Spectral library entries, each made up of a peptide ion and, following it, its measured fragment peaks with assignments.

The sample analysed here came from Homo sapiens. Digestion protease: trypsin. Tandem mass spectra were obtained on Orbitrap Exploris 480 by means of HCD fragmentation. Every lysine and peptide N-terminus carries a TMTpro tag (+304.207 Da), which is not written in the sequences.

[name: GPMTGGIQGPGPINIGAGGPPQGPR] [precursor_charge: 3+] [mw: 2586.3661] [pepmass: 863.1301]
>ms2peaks
* 110.071	196
* 112.087	70 [Imm-R-NH3]
* 115.087	87
* 120.081	184
* 136.076	546
* 143.118	54 [int(GI-CO)]
* 155.082	256 [int(GP)]
* 158.093	107 [y1-NH3]
* 167.082	59
* 171.113	78 [int(GI)]
* 173.150	49
* 175.119	348 [y1]
* 179.170	49
* 181.097	128
* 183.149	314 [int(PI-CO)]
* 193.097	134
* 199.108	71
* 200.139	63 [int(IN-CO)]
* 205.032	117
* 211.144	105 [int(PI)]
* 212.103	117 [int(GPG)]
* 221.092	60
* 226.119	134 [int(PQ)]
* 228.134	78 [int(IN)]
* 230.170	346
* 232.177	63
* 233.180	161
* 240.171	55
* 252.134	68 [int(PGP)]
* 272.172	65 [y2]
* 280.166	53
* 288.203	417
* 305.215	357 [intact tag]
* 323.172	50 [int(PPQ)]
* 325.187	151 [int(PIN)]
* 329.194	72 [y3]
* 337.187	75
* 337.224	165
* 362.236	257 [b1]
* 365.218	93 [int(PGPI)]
* 365.698	123
* 388.252	61
* 388.288	142
* 390.304	115
* 394.245	63
* 418.299	494
* 422.240	66
* 433.273	122
* 451.320	257
* 479.262	65 [int(PGPIN)]
* 546.358	118
* 552.295	92
* 562.332	72 [a3]
* 579.379	59
* 590.329	207 [b3]
* 592.344	59 [int(PGPINI)]
* 602.383	57
* 616.362	62
* 634.331	127 [y6-NH3]
* 651.357	125 [y6]
* 663.384	53 [a4]
* 673.420	215
* 677.397	148
* 691.380	145 [b4]
* 692.462	49
* 708.380	122 [y7]
* 710.372	50 [y23³⁺]
* 748.400	136 [b5]
* 765.401	306 [y8]
* 772.487	80
* 777.425	63 [a6]
* 790.481	67
* 804.364	90
* 805.420	748 [b6]
* 829.512	191
* 836.438	190 [y9]
* 861.404	98
* 876.437	56 [y10-NH3]
* 890.509	186 [a7]
* 893.459	999 [y10]
* 918.503	342 [b7]
* 935.540	62
* 1006.543	223 [y11]
* 1020.444	63
* 1033.569	55
* 1046.563	254 [b8]
* 1091.476	94
* 1103.579	179 [b9]
* 1120.585	421 [y12]
* 1121.486	61
* 1233.671	52 [y13]
* 1244.645	54
* 1257.659	60 [b11]
* 1330.726	145 [y14]
* 1387.751	102 [y15]
* 1402.667	63
* 1403.666	138
* 1484.801	113 [y16]
* 1541.815	107 [y17]
* 1570.908	59
END
Match confidence: firm

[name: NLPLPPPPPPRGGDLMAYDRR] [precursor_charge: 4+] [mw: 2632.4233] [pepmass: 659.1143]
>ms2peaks
* 110.071	155
* 112.087	50 [Imm-R-NH3]
* 115.087	30
* 116.071	30
* 120.081	126
* 136.076	75 [Imm-Y]
* 157.109	22 [y1-H2O]
* 158.092	43 [y1-NH3]
* 166.114	58 [y2²⁺]
* 166.965	339
* 167.118	91 [int(PP-CO)]
* 168.961	32
* 169.134	22
* 175.119	598 [y1]
* 183.149	43 [int(LP-CO)]
* 192.981	36
* 195.113	116 [int(PP)]
* 211.144	24 [int(LP)]
* 230.170	84
* 233.181	33
* 250.954	70
* 252.970	112
* 268.965	51
* 270.980	41
* 271.187	26
* 276.167	47
* 284.942	34
* 305.215	88 [intact tag]
* 308.942	25
* 313.210	42 [y2-H2O]
* 314.194	48 [y2-NH3]
* 315.201	40
* 323.225	42
* 331.220	135 [y2]
* 386.956	87
* 388.288	36
* 391.262	32 [a1]
* 418.254	22
* 419.257	459 [b1]
* 451.320	107
* 462.739	31 [y7²⁺]
* 464.969	86
* 499.303	35
* 504.346	125 [a2]
* 531.338	42
* 532.341	999 [b2]
* 534.271	70 [y14³⁺]
* 548.828	27
* 566.622	29 [y15³⁺]
* 566.958	42 [y15³⁺ iso1]
* 582.360	36
* 629.394	114 [b3]
* 637.341	23
* 677.336	22
* 695.340	22 [y12-NH3²⁺]
* 708.367	37
* 711.403	26
* 714.483	118 [a4]
* 722.855	35
* 734.861	25
* 742.478	353 [b4]
* 743.378	30 [y13-H2O²⁺]
* 743.865	39 [y13-NH3²⁺]
* 744.366	39 [y13-NH3²⁺ iso1]
* 762.374	40
* 768.371	20
* 770.886	23
* 771.382	67
* 774.389	44
* 783.389	30
* 783.888	39
* 791.899	44 [y14-H2O²⁺]
* 792.397	82 [y14-NH3²⁺]
* 800.904	28 [y14²⁺]
* 810.905	28
* 819.412	47
* 819.909	78
* 831.915	36
* 840.425	85 [y15-H2O²⁺]
* 840.923	128 [y15-NH3²⁺]
* 849.430	48 [y15²⁺]
* 860.431	25
* 867.940	27
* 868.440	37
* 871.443	27
* 880.937	31
* 888.952	45 [y16-H2O²⁺]
* 889.449	85 [y16-NH3²⁺]
* 897.956	23 [y16²⁺]
* 898.959	26
* 906.460	32 [y7-H2O]
* 929.465	23
* 937.976	42 [y17-NH3²⁺]
* 968.496	22
* 1162.689	21
* 1270.588	38
* 1367.640	62
* 1368.649	63
* 1464.699	51
* 1561.755	22
END
Match confidence: firm

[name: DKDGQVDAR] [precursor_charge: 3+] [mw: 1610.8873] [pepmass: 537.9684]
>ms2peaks
* 110.071	186
* 112.087	88 [Imm-R-NH3]
* 113.071	31
* 114.066	61
* 115.087	58
* 116.071	52
* 120.069	35
* 120.081	37
* 136.076	72
* 157.108	26 [y1-H2O]
* 158.092	144 [y1-NH3]
* 159.076	19
* 159.125	20
* 173.150	50
* 175.119	459 [y1]
* 179.170	22
* 186.088	20
* 186.124	20
* 187.108	21
* 211.119	22
* 212.103	35
* 221.641	19
* 229.129	76 [y2-NH3]
* 230.170	274
* 232.177	33
* 233.181	83
* 246.156	999 [y2]
* 248.194	20
* 250.151	34
* 272.172	20
* 276.167	18
* 276.216	20
* 291.670	19
* 305.214	177 [intact tag]
* 322.242	24
* 323.225	68
* 323.668	36
* 348.257	28
* 361.183	31 [y3]
* 387.199	19
* 388.288	70
* 418.298	26
* 420.241	75 [b1]
* 442.276	28
* 451.319	72
* 460.251	19 [y4]
* 462.231	33
* 463.283	40
* 484.288	23 [b3²⁺]
* 505.291	18
* 512.799	21 [b4²⁺]
* 521.314	27
* 532.342	37
* 562.831	29
* 576.828	26 [b5²⁺]
* 583.399	25
* 645.332	293 [y6]
* 664.417	21
* 683.875	26 [b7²⁺]
* 726.384	28
* 727.886	22
* 727.981	32
* 728.390	33
* 728.473	61
* 728.890	39
* 812.453	23
* 849.441	24
* 855.462	18
* 873.556	24
* 897.467	25
* 914.477	71
* 915.481	89
* 918.489	80
* 919.494	82
* 1032.525	29
* 1036.543	22
* 1038.543	33
* 1056.507	20
* 1151.739	22
* 1206.612	22
* 1209.617	25
* 1211.629	28
* 1226.788	27
* 1273.601	30
* 1274.599	32
* 1279.622	18
* 1283.809	31
* 1284.636	30
* 1289.611	44
* 1290.651	33
* 1291.618	67
* 1295.645	26
* 1297.630	52
* 1298.831	35
* 1299.658	40
* 1299.829	67
* 1301.644	79
* 1301.828	111
* 1302.667	30
* 1303.658	74
END
Match confidence: firm